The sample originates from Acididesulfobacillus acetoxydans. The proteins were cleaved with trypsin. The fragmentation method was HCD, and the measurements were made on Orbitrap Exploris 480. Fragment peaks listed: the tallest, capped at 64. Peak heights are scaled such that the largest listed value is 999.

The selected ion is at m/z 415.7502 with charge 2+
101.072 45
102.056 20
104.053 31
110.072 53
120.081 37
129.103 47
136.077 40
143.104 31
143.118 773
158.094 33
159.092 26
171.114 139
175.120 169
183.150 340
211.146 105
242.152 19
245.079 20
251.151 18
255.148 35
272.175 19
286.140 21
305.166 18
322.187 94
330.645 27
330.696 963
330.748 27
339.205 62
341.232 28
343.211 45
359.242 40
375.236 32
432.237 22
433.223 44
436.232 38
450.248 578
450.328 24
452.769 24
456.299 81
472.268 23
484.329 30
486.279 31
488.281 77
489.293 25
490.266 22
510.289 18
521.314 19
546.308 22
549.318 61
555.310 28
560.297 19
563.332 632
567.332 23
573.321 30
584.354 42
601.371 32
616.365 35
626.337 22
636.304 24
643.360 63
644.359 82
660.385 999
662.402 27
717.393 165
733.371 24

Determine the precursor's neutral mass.
Evaluating 2 × (m/z − 1.00728) gives 829.486 Da.

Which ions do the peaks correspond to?
101.07 -> imm(Q) | 120.08 -> imm(F) | 143.12 -> a2 | 158.09 -> y1-NH3 | 171.11 -> b2 | 175.12 -> y1 | 183.15 -> internal-IP-CO | 211.15 -> internal-IP | 242.15 -> internal-LQ | 305.17 -> y2-NH3 | 322.19 -> y2 | 330.70 -> y5^2 | 339.21 -> internal-PLQ | 432.24 -> y3-H2O | 433.22 -> y3-NH3 | 450.25 -> y3 | 546.31 -> y4-NH3 | 563.33 -> y4 | 643.36 -> y5-NH3 | 660.39 -> y5

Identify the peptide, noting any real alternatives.
GIPLQFR (0.99)
Likely also present: RALMTALEIAR/3 at m/z 415.58, with 341.23 -> b3 | 359.24 -> y3 | 488.28 -> y4 | 573.32 -> b5 | 601.37 -> y5 | 644.36 -> b6